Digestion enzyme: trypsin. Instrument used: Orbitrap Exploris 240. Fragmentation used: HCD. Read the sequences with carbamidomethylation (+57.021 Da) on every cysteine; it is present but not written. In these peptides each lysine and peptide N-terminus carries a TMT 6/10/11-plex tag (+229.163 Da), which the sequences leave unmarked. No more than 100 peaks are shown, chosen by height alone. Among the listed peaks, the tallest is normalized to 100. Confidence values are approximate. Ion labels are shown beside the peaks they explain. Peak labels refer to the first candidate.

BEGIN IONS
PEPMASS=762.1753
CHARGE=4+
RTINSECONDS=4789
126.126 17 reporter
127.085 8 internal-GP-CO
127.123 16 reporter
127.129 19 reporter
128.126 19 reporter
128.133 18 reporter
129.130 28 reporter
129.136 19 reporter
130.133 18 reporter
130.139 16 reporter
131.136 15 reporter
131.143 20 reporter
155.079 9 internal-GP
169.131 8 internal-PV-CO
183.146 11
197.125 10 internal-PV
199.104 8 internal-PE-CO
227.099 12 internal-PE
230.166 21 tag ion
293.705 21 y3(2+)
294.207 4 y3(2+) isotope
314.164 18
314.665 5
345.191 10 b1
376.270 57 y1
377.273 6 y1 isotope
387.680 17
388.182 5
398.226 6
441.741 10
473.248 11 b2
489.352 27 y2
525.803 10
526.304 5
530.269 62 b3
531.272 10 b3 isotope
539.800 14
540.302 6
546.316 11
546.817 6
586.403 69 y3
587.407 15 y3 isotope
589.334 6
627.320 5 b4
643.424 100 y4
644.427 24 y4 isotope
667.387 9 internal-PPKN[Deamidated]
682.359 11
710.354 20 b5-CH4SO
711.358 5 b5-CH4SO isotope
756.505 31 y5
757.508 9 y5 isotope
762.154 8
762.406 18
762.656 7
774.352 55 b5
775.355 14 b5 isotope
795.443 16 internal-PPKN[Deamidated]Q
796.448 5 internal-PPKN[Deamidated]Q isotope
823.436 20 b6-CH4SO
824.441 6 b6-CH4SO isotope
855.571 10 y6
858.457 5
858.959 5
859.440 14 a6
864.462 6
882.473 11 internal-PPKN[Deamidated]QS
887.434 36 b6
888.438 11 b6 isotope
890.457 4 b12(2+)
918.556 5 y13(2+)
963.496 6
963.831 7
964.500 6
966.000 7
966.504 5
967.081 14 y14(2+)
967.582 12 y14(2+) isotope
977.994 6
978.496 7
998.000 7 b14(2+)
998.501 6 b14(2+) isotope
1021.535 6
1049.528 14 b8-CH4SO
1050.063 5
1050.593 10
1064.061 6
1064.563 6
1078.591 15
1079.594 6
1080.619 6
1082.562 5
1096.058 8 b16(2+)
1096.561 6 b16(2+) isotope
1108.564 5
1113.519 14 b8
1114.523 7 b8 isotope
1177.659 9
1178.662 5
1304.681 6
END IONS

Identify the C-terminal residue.
K, lysine.

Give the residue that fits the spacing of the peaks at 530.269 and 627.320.
The peaks are 97.051 apart, matching proline (P) with residue mass 97.053.

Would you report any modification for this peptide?
Yes. To be listed: oxidation on M5 and deamidation on N12.

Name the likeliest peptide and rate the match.
DQGPM[Oxidation]LPEPPKN[Deamidated]QSPVVLGPIK
Chance of being right: 0.95

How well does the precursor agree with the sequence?
The theoretical m/z is 762.1870, which gives an error of -15.3 ppm.